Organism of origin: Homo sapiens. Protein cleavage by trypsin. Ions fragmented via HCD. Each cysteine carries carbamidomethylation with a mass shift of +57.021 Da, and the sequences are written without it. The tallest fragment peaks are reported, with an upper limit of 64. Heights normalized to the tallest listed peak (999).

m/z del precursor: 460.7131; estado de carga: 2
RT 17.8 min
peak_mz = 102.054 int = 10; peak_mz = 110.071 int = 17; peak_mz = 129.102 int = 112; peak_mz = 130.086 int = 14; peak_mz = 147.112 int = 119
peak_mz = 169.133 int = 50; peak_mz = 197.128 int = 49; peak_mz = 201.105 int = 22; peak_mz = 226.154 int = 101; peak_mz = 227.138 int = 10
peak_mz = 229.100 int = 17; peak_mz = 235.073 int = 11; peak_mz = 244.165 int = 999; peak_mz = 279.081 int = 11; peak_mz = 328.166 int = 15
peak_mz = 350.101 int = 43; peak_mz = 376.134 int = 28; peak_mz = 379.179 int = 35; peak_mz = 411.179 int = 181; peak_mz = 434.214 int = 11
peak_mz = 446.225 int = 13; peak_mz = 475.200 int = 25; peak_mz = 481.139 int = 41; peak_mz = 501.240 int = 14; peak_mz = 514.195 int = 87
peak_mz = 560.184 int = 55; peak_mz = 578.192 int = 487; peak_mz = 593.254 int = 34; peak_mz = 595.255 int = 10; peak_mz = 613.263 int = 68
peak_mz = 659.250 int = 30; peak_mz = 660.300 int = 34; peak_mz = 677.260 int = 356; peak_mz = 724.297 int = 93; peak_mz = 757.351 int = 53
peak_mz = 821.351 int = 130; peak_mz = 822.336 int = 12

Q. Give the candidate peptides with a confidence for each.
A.
#1 VPMM(ox)SDPK, firm, 98%

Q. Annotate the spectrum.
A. y2 (244.165), PMM(ox)SD internal (578.192), b6 (677.260), y7²⁺ (411.179), y7 (821.351), y1 (147.112), y1-H2O (129.102), y2-H2O (226.154), y6 (724.297), b6-CH4SO (613.263), y7-CH4SO (757.351), a2 (169.133), b2 (197.128), M(ox)SD internal (350.101), MM(ox)SD internal (481.139), y7-CH4SO²⁺ (379.179), y6-CH4SO (660.300), y5 (593.254), b6-H2O (659.250), PMM(ox) internal (376.134), b4 (475.200), PM-CO internal (201.105), PM internal (229.100), b3 (328.166), y1-NH3 (130.086), y4 (446.225), M(ox)S internal (235.073), MM(ox) internal (279.081), y2-NH3 (227.138)

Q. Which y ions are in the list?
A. y1, y2, y4, y5, y6 and y7.